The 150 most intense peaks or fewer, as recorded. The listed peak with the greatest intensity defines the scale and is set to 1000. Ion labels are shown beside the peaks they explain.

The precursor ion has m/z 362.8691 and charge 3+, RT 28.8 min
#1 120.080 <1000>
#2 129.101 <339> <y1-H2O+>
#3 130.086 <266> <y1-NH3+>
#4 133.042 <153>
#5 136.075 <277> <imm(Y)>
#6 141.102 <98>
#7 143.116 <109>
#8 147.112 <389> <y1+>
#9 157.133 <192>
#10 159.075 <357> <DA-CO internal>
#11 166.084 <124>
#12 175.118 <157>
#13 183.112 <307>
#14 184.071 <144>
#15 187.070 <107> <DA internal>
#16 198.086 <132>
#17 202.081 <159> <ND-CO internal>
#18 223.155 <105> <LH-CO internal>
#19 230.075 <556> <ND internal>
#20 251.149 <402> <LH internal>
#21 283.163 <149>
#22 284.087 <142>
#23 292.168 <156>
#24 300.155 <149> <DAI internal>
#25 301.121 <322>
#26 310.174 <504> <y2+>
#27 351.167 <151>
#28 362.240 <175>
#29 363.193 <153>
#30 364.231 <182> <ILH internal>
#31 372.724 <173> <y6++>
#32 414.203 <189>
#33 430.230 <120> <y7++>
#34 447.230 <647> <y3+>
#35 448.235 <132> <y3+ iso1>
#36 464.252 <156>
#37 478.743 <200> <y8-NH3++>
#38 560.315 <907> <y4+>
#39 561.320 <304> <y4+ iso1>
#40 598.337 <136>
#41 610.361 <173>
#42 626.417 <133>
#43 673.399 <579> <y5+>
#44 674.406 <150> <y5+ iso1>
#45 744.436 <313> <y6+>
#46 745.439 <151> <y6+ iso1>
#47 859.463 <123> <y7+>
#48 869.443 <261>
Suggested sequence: LNDAILHYK (0.99)
Chemical formula: C50H79N13O14
Intensity explained: 62%
Backbone bonds with an ion: 7 of 8
Protein's organism: Caenorhabditis elegans
Neutral mass: 1085.585 Da
Residues whose order the peaks leave open: L1-N2

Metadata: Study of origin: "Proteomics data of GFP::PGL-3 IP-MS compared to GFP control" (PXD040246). Species: Caenorhabditis elegans. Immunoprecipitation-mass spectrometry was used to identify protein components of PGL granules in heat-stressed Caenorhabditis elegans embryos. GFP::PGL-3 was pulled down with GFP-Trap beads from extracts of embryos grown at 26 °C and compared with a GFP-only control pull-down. Recorded for this sample: material: embryos; treatment: heat stress (26 °C); extract: GFP-Trap immunoprecipitation. Digestion protease: trypsin. These are HCD spectra acquired on Orbitrap Exploris 480.